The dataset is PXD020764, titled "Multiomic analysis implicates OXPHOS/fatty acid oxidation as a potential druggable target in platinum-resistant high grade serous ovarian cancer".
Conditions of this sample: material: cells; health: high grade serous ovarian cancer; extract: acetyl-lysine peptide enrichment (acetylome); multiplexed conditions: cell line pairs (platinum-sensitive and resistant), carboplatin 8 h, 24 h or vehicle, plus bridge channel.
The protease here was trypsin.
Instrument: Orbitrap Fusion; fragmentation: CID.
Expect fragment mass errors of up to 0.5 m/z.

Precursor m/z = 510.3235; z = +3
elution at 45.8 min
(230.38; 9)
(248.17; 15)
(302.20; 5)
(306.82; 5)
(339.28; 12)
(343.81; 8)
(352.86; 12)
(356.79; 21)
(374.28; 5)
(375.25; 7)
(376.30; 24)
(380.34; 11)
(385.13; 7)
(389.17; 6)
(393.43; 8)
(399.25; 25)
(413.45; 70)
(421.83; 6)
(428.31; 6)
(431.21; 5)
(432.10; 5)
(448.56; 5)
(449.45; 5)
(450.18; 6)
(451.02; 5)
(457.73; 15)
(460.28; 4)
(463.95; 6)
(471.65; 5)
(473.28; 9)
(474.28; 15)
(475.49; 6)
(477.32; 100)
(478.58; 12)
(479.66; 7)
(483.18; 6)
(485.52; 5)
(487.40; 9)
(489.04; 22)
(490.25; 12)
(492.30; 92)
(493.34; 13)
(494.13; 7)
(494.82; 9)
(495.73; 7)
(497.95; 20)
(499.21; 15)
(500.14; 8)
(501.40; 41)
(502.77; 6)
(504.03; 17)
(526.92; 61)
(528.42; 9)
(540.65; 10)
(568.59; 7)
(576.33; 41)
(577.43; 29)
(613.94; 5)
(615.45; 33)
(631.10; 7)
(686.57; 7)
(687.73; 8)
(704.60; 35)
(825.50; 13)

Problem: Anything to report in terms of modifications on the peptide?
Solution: Yes (a TMT 6/10/11-plex tag on the N-terminus, acetylation on K2 and a TMT 6/10/11-plex tag on K9).

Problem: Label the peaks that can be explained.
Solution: y2 at 477.32, b5++ at 413.45, b7++ at 526.92, y3 at 576.33, y4 at 704.60, b3 at 615.45, y1 at 376.30, b4++ at 356.79, y6++ at 457.73, b5 at 825.50, y4++ at 352.86, b2 at 487.40, y4-H2O++ at 343.81, y2-NH3 at 460.28

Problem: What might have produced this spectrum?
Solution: (+229.16)-SK(+42.01)QPLQVTK(+229.16) (prob. 0.90)

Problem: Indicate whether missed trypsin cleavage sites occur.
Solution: Missed sites: 0.

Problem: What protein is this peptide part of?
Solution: Microspherule protein 1 (MCRS1, Q96EZ8), residues 122 to 130.

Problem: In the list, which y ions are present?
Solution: y1, y2, y3, y4 and y6.

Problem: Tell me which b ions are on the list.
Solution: b2, b3, b4, b5 and b7.